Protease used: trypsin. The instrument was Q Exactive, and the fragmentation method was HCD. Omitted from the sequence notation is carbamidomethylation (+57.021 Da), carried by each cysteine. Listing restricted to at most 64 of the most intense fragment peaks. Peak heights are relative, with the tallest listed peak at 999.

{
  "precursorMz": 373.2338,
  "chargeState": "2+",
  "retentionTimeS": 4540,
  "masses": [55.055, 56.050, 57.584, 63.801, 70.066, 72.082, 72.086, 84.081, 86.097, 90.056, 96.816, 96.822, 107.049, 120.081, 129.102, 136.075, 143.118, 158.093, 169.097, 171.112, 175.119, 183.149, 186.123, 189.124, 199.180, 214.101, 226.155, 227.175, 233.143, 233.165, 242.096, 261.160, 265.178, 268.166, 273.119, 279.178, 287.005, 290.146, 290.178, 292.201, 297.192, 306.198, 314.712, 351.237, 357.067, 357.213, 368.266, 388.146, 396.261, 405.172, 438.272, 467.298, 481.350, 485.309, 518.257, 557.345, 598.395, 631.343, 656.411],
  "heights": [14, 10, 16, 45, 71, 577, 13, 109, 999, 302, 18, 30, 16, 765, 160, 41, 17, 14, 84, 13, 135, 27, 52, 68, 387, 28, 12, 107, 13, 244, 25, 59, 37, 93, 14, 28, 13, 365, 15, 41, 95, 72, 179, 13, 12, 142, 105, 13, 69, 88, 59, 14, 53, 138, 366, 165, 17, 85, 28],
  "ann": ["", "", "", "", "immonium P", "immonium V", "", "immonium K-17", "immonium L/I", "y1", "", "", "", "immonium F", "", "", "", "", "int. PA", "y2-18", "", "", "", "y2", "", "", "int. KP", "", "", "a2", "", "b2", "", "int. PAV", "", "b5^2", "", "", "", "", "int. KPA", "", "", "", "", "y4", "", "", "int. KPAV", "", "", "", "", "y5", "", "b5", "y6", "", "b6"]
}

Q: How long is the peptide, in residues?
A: Peptide length = 7 residues.

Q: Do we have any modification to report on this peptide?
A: Negative.

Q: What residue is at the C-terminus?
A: Alanine, i.e. A.

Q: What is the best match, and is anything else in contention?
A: FLKPAVA
Certainty: probable

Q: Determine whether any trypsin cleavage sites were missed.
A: No missed sites.

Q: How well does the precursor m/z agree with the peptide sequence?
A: The theoretical m/z is 373.2340, which gives an error of -0.5 ppm.